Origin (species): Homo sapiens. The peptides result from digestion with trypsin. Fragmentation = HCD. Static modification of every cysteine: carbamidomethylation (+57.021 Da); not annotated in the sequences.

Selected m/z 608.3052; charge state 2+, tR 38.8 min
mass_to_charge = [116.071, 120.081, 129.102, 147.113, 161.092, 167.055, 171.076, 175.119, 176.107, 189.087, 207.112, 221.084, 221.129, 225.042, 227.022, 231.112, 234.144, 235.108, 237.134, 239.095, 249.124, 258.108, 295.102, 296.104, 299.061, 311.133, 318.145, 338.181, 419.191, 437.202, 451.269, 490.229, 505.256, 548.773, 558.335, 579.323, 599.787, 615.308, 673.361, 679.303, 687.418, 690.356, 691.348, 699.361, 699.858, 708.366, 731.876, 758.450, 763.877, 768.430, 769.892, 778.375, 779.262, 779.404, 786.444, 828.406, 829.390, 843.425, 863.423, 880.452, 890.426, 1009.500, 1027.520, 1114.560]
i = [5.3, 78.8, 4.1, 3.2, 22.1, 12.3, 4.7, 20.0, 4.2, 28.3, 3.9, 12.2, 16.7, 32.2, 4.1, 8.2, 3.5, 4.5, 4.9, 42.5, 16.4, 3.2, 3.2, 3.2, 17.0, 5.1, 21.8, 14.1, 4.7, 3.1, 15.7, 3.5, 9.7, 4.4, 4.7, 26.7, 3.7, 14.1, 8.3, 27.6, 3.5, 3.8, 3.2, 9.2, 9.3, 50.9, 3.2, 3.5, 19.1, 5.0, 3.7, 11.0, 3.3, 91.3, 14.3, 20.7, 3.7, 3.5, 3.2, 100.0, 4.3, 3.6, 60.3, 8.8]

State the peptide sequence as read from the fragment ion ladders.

The neutral mass of the precursor (m/z 608.3052, 2+) is 1214.596 Da.

y ladder from the C-terminus, baseline water + proton = 19.018:
y1 175.119: +156.101 = R
y2 338.181: +163.062 = Y
y3 451.269: +113.088 = L/I
y4 579.323: +128.054 = Q
y5 708.366: +129.043 = E
y6 779.404: +71.038 = A
y7 880.452: +101.048 = T
y8 1027.520: +147.068 = F
y9 1114.560: +87.040 = S
From the last y ion up to MH+: 101.04 = T

The b ladder begins at 1.007 (a proton) and is read from the N-terminus:
b2 189.087: +188.080 = tentatively G + M, or S + T, order unknown
b4 437.202: +248.115 = tentatively F + T, order unknown

The matched peptide reads TSFTAEQLYR and has a calculated mass of 1214.593 Da. Caveat: nothing in these steps tells L from I.

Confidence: 0.99
Fragment annotation:
| m/z | ion |
|---|---|
| 880.45 | y7 |
| 779.40 | y6 |
| 120.08 | immonium F |
| 1027.52 | y8 |
| 708.37 | y5 |
| 189.09 | b2 |
| 579.32 | y4 |
| 161.09 | a2 |
| 318.15 | b3-H2O |
| 175.12 | y1 |
| 221.13 | int(FT-CO) |
| 249.12 | int(FT) |
| 451.27 | y3 |
| 338.18 | y2 |
| 505.26 | y8-H2O²⁺ |
| 1114.56 | y9 |
| 231.11 | int(FT-H2O) |
| 419.19 | b4-H2O |
| 171.08 | b2-H2O |
| 235.11 | int(SF) |
| 548.77 | y9-H2O²⁺ |
| 207.11 | int(SF-CO) |
| 690.36 | y5-H2O |
| 599.79 | precursor-NH3²⁺ |
| 1009.50 | y8-H2O |
| 490.23 | b5-H2O |
| 863.42 | y7-NH3 |
| 258.11 | int(EQ) |
| 437.20 | b4 |